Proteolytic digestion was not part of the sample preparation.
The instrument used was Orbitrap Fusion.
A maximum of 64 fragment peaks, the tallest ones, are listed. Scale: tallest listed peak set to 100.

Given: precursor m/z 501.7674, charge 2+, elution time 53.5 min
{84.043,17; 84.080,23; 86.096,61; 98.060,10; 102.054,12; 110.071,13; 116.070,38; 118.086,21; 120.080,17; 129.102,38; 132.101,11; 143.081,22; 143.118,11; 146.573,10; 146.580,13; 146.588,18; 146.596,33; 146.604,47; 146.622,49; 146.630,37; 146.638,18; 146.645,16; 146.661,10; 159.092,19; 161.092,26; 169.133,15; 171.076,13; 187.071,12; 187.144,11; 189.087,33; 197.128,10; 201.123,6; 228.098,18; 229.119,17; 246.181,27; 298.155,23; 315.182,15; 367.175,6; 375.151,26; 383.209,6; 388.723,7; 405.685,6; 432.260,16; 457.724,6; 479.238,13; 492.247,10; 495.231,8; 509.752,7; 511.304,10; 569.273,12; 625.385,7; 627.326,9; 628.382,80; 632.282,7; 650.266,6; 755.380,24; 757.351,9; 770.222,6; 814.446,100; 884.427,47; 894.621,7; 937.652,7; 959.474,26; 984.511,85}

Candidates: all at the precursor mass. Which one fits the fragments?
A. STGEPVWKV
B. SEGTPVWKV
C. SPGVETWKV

Choice A (STGEPVWKV).

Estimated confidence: almost certain
Assignments: 814.446 is y7; 628.382 is y5; 189.087 is b2; 246.181 is y2; 375.151 is b4; 161.092 is a2; 84.080 is immonium K-17; 118.086 is y1; 159.092 is immonium W; 228.098 is b3-18; 84.043 is immonium E-18; 432.260 is y3; 171.076 is b2-18; 102.054 is immonium E; 511.304 is internal PVWK; 757.351 is b7; 383.209 is internal PVW